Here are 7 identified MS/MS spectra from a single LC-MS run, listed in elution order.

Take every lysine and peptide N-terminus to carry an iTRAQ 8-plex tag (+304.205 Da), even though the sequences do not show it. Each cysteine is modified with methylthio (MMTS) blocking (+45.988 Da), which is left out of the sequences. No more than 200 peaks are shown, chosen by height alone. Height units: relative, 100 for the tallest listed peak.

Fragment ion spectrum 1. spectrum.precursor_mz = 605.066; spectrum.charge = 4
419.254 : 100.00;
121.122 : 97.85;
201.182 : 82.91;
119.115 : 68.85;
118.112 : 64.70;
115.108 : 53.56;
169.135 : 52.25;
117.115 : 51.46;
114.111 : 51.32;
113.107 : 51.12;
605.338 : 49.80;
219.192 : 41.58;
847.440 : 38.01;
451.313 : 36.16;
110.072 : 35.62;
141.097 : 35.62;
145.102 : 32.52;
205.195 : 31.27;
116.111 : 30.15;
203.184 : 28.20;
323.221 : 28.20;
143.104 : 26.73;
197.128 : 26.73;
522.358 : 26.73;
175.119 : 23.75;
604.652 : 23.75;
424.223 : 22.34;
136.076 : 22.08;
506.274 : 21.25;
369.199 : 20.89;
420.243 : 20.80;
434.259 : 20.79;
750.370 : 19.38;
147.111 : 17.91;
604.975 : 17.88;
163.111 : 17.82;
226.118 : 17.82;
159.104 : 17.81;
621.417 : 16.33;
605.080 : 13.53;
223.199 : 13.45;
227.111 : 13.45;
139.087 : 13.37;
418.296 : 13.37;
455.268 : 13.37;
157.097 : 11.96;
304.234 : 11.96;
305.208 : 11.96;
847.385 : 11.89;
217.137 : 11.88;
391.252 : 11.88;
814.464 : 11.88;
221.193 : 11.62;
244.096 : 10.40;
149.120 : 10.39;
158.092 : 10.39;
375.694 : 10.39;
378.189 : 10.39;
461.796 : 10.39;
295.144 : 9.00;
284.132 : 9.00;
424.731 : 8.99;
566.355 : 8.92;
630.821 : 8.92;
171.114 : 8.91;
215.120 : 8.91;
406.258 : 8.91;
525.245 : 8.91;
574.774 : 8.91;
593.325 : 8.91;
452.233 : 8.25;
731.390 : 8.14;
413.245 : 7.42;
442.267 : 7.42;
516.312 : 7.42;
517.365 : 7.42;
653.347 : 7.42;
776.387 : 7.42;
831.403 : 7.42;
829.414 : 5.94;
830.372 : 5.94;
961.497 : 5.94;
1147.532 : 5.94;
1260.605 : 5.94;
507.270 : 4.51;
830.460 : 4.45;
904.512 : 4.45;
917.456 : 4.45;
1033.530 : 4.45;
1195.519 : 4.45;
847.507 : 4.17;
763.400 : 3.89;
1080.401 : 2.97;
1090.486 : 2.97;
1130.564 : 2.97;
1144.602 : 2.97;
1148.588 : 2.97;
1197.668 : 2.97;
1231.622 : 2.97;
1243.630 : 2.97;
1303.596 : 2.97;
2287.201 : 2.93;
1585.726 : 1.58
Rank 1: NPQSTEPVLGGGEPPFHGHR (probable)
Matched peaks:
| m/z | ion |
|---|---|
| 419.254 | b(1) |
| 121.122 | reporter |
| 119.115 | reporter |
| 118.112 | reporter |
| 115.108 | reporter |
| 117.115 | reporter |
| 114.111 | reporter |
| 113.107 | reporter |
| 847.440 | y(7) |
| 110.072 | H immonium |
| 116.111 | reporter |
| 175.119 | y(1) |
| 424.223 | y(7)++ |
| 369.199 | y(3) |
| 750.370 | y(6) |
| 158.092 | y(1)-NH3 |
| 375.694 | y(6)++ |
| 630.821 | y(12)++ |
| 731.390 | b(4) |
| 516.312 | b(2) |
| 961.497 | b(6) |
| 1147.532 | y(11) |
| 1260.605 | y(12) |

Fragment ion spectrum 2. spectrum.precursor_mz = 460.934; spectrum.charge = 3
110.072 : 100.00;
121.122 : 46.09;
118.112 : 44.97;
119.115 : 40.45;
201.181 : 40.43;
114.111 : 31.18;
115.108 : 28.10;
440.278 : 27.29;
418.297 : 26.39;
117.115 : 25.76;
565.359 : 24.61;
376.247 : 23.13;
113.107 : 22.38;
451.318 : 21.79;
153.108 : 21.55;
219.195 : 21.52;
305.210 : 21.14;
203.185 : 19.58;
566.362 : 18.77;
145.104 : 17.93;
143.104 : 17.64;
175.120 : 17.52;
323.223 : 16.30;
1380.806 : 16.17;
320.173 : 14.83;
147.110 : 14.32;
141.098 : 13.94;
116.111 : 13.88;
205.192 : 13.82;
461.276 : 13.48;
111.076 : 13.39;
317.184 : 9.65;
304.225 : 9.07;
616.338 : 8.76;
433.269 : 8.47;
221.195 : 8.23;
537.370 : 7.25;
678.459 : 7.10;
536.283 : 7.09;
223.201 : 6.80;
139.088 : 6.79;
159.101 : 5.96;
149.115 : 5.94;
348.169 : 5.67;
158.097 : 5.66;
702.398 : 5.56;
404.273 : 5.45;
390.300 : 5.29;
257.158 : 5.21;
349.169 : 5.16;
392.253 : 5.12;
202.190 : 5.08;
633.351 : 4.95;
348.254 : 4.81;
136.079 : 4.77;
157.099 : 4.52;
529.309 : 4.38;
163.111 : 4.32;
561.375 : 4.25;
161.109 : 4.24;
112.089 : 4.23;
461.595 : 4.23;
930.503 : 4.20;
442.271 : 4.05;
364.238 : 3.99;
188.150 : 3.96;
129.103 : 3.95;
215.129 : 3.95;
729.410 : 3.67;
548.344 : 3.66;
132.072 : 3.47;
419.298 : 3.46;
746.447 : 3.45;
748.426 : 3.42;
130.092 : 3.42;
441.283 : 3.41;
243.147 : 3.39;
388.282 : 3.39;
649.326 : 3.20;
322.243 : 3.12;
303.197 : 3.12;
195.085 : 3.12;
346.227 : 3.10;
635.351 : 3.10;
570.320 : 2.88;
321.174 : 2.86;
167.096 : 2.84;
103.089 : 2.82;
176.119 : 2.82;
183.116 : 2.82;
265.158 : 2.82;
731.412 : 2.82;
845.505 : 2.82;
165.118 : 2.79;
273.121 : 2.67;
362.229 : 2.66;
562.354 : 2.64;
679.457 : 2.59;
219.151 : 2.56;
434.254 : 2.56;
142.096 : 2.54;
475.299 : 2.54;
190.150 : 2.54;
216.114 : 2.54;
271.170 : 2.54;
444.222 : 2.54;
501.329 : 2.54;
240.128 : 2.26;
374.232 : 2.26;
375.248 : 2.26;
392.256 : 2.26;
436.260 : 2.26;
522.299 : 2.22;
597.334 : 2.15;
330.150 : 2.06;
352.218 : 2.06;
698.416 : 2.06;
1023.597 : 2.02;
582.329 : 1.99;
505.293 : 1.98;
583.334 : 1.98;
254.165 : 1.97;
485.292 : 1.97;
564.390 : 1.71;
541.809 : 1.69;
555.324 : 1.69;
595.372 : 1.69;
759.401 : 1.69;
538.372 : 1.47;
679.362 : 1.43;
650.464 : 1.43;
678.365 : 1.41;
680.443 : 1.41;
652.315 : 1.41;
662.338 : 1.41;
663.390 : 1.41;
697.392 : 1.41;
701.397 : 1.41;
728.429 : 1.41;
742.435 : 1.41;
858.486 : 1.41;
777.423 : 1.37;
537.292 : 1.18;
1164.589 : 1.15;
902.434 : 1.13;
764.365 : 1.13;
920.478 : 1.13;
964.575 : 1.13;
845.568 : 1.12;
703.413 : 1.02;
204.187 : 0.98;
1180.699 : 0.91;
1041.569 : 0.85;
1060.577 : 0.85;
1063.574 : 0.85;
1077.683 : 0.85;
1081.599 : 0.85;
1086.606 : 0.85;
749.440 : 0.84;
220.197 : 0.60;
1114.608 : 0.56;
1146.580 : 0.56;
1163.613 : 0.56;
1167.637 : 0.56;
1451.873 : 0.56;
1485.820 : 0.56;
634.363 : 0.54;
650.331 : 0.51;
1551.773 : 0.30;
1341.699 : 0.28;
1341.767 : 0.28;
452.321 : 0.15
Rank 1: RGDIVFVDR (probable)
Matched peaks:
| m/z | ion |
|---|---|
| 121.122 | reporter |
| 118.112 | reporter |
| 119.115 | reporter |
| 114.111 | reporter |
| 115.108 | reporter |
| 117.115 | reporter |
| 113.107 | reporter |
| 305.210 | whole tag |
| 175.120 | y(1) |
| 116.111 | reporter |
| 317.184 | b(3)++ |
| 616.338 | b(3)-NH3 |
| 536.283 | y(4) |
| 633.351 | b(3) |
| 729.410 | b(4)-NH3 |
| 746.447 | b(4) |
| 748.426 | y(6) |
| 635.351 | y(5) |
| 731.412 | y(6)-NH3 |
| 845.505 | b(5) |
| 273.121 | y(2)-NH3 |
| 728.429 | b(4)-H2O |
| 920.478 | y(8) |

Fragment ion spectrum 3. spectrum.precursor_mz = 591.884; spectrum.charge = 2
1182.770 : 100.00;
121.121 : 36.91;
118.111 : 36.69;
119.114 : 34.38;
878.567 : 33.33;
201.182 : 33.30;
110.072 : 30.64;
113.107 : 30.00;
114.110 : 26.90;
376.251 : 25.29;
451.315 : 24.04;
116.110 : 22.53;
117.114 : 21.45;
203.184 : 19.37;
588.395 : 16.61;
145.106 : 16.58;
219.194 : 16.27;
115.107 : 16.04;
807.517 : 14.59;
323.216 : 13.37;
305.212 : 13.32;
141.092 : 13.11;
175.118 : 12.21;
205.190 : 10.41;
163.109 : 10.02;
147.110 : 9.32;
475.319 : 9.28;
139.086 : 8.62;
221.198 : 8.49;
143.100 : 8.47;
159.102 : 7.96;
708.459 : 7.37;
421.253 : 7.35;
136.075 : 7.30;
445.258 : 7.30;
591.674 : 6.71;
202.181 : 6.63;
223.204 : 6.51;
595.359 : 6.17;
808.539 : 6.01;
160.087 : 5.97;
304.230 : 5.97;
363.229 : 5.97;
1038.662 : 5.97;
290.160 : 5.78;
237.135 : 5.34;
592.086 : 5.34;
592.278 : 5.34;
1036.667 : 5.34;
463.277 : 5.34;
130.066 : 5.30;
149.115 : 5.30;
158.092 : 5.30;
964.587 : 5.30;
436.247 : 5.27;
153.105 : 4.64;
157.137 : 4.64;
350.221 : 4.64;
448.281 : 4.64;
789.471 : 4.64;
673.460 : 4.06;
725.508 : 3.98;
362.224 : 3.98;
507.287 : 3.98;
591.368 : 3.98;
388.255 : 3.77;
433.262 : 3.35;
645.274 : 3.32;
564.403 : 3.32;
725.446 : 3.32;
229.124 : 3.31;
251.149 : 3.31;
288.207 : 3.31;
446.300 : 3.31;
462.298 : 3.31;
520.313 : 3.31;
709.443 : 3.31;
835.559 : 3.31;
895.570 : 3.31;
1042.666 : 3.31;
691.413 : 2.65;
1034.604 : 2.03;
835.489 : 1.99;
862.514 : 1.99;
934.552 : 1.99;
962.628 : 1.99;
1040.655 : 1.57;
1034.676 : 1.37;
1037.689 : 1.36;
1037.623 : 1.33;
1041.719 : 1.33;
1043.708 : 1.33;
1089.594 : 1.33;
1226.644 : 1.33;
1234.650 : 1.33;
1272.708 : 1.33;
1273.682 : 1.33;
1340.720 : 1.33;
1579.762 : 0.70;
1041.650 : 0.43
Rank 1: AVLHVALR (confident)
Matched peaks:
| m/z | ion |
|---|---|
| 121.121 | reporter |
| 118.111 | reporter |
| 119.114 | reporter |
| 110.072 | H immonium |
| 113.107 | reporter |
| 114.110 | reporter |
| 376.251 | b(1) |
| 116.110 | reporter |
| 117.114 | reporter |
| 588.395 | b(3) |
| 115.107 | reporter |
| 807.517 | y(7) |
| 305.212 | whole tag |
| 175.118 | y(1) |
| 475.319 | b(2) |
| 708.459 | y(6) |
| 421.253 | int(LHVA) |
| 595.359 | y(5) |
| 363.229 | b(4)++ |
| 158.092 | y(1)-NH3 |
| 448.281 | b(6)++ |
| 725.446 | b(4) |
| 288.207 | y(2) |
| 895.570 | b(6) |
| 691.413 | y(6)-NH3 |

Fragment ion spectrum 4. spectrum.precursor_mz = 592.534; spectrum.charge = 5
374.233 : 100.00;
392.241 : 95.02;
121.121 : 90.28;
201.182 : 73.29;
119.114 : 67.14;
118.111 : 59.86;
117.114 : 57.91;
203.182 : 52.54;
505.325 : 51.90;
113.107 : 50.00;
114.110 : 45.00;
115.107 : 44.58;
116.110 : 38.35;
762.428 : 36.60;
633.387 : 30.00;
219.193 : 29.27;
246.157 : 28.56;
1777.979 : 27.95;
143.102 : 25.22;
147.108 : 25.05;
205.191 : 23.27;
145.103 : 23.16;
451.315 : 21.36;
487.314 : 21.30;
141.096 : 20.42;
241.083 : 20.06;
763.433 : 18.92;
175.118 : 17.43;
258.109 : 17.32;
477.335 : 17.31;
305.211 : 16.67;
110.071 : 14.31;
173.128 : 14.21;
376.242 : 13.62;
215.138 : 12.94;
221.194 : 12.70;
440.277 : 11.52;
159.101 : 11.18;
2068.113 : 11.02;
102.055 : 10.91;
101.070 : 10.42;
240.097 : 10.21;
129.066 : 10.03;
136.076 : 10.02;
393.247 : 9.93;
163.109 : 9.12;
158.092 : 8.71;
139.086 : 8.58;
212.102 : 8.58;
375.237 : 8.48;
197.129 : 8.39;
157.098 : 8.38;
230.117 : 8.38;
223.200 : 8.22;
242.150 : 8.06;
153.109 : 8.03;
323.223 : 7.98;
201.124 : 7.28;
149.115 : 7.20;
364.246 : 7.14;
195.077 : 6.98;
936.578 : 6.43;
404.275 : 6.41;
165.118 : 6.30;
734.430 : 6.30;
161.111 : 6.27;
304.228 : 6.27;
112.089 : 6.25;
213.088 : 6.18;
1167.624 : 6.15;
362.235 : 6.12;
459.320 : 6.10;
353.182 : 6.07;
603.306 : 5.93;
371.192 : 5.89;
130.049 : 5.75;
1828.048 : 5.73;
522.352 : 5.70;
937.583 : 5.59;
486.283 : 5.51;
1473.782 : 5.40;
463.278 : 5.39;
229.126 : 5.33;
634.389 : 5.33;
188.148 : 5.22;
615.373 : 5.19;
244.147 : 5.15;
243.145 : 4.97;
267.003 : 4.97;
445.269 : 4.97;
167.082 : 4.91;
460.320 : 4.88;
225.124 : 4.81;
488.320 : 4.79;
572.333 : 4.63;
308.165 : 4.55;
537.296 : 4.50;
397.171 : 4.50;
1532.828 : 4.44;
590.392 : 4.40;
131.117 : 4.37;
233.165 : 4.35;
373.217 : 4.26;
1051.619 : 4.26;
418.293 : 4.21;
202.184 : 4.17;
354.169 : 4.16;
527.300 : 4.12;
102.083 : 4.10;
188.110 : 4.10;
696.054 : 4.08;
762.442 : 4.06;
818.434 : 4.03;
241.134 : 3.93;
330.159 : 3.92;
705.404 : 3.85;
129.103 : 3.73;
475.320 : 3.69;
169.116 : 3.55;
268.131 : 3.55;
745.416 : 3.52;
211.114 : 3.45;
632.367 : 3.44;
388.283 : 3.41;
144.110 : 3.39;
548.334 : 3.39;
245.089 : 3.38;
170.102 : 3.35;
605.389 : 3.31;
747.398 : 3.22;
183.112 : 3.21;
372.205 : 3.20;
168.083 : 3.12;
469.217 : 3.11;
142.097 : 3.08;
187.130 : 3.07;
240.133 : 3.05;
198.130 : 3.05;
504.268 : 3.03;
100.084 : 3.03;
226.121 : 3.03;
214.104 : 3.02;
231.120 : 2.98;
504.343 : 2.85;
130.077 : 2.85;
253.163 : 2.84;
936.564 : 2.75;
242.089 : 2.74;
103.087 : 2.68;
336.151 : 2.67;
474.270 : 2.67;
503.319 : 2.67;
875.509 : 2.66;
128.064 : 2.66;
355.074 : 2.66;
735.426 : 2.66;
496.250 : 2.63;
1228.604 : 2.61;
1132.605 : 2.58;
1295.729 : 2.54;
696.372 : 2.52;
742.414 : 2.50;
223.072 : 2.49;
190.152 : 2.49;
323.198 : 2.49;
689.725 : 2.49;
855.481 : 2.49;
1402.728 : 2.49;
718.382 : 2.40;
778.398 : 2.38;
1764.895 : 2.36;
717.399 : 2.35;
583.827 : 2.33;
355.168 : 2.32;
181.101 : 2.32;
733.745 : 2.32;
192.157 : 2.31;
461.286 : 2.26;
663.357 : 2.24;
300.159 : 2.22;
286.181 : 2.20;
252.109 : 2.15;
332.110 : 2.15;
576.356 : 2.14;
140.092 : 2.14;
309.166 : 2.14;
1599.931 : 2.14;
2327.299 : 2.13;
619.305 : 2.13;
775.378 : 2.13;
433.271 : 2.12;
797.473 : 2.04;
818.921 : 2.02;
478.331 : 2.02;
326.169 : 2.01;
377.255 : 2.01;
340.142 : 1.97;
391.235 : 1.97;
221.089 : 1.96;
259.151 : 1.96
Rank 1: SIQEIQELDKDDESLRK (confident)
Matched peaks:
| m/z | ion |
|---|---|
| 392.241 | b(1) |
| 121.121 | reporter |
| 119.114 | reporter |
| 118.111 | reporter |
| 117.114 | reporter |
| 505.325 | b(2) |
| 113.107 | reporter |
| 114.110 | reporter |
| 115.107 | reporter |
| 116.110 | reporter |
| 762.428 | b(4) |
| 633.387 | b(3) |
| 451.315 | y(1) |
| 487.314 | b(2)-H2O |
| 763.433 | b(4) isotope |
| 477.335 | a(2) |
| 305.211 | whole tag |
| 102.055 | E immonium |
| 101.070 | Q immonium |
| 393.247 | b(1) isotope |
| 364.246 | a(1) |
| 936.578 | y(5) |
| 404.275 | y(4)++ |
| 734.430 | a(4) |
| 1167.624 | b(15)-H2O++ |
| 353.182 | int(IQE-H2O) |
| 371.192 | int(IQE) |
| 937.583 | y(5) isotope |
| 634.389 | b(3) isotope |
| 615.373 | b(3)-H2O |
| 488.320 | b(2)-H2O isotope |
| 590.392 | y(2)-NH3 |
| 1051.619 | y(6) |
| 745.416 | b(4)-NH3 |
| 605.389 | a(3) |
| 875.509 | b(5) |
| 1132.605 | b(7) |
| 583.827 | y(7)++ |
| 663.357 | int(DKD) |
| 332.110 | int(DES) |

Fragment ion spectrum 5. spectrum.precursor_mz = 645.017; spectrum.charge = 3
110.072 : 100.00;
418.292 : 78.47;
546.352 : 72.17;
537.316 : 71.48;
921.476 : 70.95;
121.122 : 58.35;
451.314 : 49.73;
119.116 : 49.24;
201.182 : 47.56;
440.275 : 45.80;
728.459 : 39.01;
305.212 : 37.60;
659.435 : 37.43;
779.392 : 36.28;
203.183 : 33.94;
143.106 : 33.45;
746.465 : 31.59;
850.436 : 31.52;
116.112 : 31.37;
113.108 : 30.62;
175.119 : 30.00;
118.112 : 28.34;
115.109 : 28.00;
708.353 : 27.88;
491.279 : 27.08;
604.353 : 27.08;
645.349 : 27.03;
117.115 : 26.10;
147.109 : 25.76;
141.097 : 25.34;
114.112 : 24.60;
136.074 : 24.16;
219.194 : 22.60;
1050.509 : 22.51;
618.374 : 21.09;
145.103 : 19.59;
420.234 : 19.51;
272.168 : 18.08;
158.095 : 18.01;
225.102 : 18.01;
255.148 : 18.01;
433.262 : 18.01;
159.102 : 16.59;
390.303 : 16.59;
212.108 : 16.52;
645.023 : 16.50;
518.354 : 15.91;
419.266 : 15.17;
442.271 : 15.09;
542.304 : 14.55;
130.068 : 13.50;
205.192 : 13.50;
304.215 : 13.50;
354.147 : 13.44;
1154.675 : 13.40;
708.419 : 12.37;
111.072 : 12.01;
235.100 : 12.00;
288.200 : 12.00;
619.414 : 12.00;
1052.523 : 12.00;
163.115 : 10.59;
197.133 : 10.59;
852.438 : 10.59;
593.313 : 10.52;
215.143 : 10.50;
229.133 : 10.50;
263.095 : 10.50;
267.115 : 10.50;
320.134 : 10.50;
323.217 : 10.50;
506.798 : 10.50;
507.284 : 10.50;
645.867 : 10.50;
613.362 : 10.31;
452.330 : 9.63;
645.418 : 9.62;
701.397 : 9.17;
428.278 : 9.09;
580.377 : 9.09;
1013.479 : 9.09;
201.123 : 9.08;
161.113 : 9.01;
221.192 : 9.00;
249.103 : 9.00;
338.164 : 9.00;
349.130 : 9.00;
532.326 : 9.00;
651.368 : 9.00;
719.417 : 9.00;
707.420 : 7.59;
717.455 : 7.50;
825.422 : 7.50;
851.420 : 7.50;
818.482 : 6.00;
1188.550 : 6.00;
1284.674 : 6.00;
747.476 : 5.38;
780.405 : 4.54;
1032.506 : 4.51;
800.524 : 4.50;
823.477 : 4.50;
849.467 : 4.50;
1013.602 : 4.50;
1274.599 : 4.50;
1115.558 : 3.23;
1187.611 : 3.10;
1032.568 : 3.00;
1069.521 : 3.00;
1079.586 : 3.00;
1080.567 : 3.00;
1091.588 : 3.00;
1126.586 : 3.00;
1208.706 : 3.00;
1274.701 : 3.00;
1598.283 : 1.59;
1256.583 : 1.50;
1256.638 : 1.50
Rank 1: LQISHEAAACITGLR (confident)
Matched peaks:
| m/z | ion |
|---|---|
| 110.072 | H immonium |
| 418.292 | b(1) |
| 546.352 | b(2) |
| 921.476 | y(9) |
| 121.122 | reporter |
| 119.116 | reporter |
| 728.459 | b(4)-H2O |
| 305.212 | whole tag |
| 659.435 | b(3) |
| 779.392 | y(7) |
| 746.465 | b(4) |
| 850.436 | y(8) |
| 116.112 | reporter |
| 113.108 | reporter |
| 175.119 | y(1) |
| 118.112 | reporter |
| 115.109 | reporter |
| 708.353 | y(6) |
| 117.115 | reporter |
| 114.112 | reporter |
| 1050.509 | y(10) |
| 158.095 | y(1)-NH3 |
| 433.262 | b(5)-H2O++ |
| 390.303 | a(1) |
| 518.354 | a(2) |
| 442.271 | b(5)++ |
| 542.304 | b(7)++ |
| 288.200 | y(2) |
| 506.798 | b(6)++ |
| 1032.506 | y(10)-H2O |
| 1274.599 | y(12) |
| 1256.583 | y(12)-H2O |

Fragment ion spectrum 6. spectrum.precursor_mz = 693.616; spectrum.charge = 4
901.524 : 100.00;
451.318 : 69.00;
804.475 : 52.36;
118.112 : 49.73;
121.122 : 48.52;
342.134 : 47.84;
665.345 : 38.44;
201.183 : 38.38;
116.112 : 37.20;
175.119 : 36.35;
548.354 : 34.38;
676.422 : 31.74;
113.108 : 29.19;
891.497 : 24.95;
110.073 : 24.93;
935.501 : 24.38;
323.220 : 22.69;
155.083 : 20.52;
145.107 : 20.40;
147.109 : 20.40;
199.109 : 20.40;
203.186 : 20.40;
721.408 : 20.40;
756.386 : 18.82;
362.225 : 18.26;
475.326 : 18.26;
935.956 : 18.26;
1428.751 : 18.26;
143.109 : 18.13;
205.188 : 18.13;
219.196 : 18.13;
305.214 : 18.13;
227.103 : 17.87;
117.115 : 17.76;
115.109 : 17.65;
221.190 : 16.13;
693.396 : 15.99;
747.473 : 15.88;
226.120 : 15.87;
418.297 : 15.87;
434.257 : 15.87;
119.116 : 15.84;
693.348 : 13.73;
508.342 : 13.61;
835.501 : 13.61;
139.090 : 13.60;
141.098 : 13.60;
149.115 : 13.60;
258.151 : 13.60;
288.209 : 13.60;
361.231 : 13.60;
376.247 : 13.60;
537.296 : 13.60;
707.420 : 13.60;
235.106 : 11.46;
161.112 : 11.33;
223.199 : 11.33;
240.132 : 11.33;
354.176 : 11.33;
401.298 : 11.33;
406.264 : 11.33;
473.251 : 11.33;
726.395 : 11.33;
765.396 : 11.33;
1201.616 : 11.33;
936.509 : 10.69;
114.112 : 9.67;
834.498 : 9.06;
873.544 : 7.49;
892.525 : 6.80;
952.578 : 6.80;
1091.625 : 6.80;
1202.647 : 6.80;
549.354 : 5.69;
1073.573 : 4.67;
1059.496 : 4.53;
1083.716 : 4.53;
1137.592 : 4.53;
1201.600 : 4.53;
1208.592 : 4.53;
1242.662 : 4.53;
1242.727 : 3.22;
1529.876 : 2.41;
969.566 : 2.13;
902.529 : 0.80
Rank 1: GLTMLDHEQVTPEDPGAQFLIR (confident)
Matched peaks:
| m/z | ion |
|---|---|
| 901.524 | y(8) |
| 804.475 | y(7) |
| 118.112 | reporter |
| 121.122 | reporter |
| 665.345 | b(9)++ |
| 116.112 | reporter |
| 175.119 | y(1) |
| 548.354 | y(4) |
| 676.422 | y(5) |
| 113.108 | reporter |
| 110.073 | H immonium |
| 935.501 | b(6) |
| 756.386 | b(11)-H2O++ |
| 475.326 | b(2) |
| 935.956 | b(14)++ |
| 1428.751 | b(10) |
| 305.214 | whole tag |
| 117.115 | reporter |
| 115.109 | reporter |
| 226.120 | int(PGA) |
| 119.116 | reporter |
| 288.209 | y(2) |
| 707.420 | b(4) |
| 354.176 | int(PGAQ) |
| 765.396 | b(11)++ |
| 1201.616 | b(8) |
| 936.509 | b(6) isotope |
| 114.112 | reporter |
| 549.354 | y(4) isotope |
| 1242.662 | y(11) |
| 902.529 | y(8) isotope |

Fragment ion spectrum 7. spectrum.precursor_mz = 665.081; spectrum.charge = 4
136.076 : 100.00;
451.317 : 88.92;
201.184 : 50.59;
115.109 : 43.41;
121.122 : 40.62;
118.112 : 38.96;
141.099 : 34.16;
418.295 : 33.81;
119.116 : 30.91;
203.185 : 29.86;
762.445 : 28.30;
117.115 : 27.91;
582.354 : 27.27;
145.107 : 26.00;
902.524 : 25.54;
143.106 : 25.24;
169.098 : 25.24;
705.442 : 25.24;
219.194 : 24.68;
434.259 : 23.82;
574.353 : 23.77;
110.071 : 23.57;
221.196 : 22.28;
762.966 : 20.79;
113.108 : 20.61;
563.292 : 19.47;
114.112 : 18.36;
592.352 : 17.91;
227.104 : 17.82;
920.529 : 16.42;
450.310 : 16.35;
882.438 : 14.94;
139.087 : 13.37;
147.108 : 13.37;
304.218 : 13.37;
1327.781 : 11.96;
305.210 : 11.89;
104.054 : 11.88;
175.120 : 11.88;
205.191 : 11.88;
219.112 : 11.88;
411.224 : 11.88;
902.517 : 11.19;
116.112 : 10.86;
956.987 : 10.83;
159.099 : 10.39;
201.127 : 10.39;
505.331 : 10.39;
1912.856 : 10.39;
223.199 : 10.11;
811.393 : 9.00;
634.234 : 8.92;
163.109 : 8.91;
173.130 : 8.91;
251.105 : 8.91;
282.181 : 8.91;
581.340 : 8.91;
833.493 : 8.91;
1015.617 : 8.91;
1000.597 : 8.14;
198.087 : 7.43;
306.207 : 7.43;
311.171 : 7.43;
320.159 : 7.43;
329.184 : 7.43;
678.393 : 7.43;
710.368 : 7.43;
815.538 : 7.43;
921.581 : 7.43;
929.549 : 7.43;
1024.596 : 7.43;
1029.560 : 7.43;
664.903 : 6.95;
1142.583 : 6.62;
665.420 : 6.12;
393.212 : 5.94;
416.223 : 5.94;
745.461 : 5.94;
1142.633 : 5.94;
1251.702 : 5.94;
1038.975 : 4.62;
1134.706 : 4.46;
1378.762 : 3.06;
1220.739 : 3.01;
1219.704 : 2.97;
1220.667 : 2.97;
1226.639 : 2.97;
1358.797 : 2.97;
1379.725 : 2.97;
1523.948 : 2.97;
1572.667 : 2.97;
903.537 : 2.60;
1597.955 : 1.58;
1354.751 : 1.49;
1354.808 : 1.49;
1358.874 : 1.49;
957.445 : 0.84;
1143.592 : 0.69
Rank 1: EEFTAFLHPEEYDYMK (confident)
Matched peaks:
| m/z | ion |
|---|---|
| 136.076 | Y immonium |
| 451.317 | y(1) |
| 115.109 | reporter |
| 121.122 | reporter |
| 118.112 | reporter |
| 119.116 | reporter |
| 117.115 | reporter |
| 582.354 | y(2) |
| 434.259 | b(1) |
| 110.071 | H immonium |
| 113.108 | reporter |
| 563.292 | b(2) |
| 114.112 | reporter |
| 882.438 | b(5) |
| 305.210 | whole tag |
| 104.054 | M immonium |
| 116.112 | reporter |
| 1912.856 | b(13) |
| 811.393 | b(4) |
| 634.234 | int(PEEYD) |
| 320.159 | int(FTA) |
| 710.368 | b(3) |
| 1142.583 | b(7) |
| 1143.592 | b(7) isotope |

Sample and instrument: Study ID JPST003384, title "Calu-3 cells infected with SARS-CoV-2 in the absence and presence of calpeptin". Source organism: Homo sapiens. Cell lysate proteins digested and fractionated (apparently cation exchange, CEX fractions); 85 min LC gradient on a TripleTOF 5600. Digestion: trypsin. Spectra from TripleTOF 5600.